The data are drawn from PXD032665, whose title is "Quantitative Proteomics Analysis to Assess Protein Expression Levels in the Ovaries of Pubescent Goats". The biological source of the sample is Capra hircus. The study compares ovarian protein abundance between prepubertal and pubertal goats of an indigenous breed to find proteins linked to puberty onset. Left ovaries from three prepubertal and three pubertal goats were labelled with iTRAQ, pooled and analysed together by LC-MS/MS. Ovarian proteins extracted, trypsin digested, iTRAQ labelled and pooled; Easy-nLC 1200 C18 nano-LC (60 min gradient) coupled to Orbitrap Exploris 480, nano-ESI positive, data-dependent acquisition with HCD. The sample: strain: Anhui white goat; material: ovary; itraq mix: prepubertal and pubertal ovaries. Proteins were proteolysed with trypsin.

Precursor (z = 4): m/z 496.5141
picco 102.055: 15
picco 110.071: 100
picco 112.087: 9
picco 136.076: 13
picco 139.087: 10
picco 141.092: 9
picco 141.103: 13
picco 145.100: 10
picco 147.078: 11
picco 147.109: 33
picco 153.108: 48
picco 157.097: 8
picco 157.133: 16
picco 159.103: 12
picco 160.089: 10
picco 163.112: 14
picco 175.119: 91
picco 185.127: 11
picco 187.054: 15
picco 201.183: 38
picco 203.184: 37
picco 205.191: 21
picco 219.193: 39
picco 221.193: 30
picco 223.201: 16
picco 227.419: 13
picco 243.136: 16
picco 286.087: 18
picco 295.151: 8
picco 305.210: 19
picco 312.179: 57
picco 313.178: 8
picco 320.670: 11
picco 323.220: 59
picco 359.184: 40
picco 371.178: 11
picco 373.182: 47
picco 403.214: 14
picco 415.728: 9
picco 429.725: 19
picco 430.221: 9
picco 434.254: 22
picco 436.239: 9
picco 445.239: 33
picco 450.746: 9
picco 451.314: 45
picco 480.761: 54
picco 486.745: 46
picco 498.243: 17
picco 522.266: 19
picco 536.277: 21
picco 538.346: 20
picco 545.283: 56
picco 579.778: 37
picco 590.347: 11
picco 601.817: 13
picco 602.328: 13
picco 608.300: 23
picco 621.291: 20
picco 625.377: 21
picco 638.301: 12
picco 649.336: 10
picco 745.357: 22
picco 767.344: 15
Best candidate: [iTRAQ8plex]-EC[Propionamide]HLNADTVSSK[iTRAQ8plex]
Match probability: 90%
PTMs: an iTRAQ 8-plex tag on the N-terminus, propionamide on C2 and an iTRAQ 8-plex tag on K12
Monoisotopic mass: 1982.0352 Da
Precursor mass error: -4.0 ppm
Bonds covered: 10 of 11
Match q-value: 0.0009
Neutral mass: 1982.027 Da
Annotation:
y1 451.31
y2 538.35
y3 625.38
b1 434.25
b2 608.30
b3 745.36
b3^2 373.18
b4^2 429.73
b5^2 486.75
b6^2 522.27
b7^2 579.78
b8-18^2 621.29
Imm-E 102.06
Imm-H 110.07
tag ion 305.21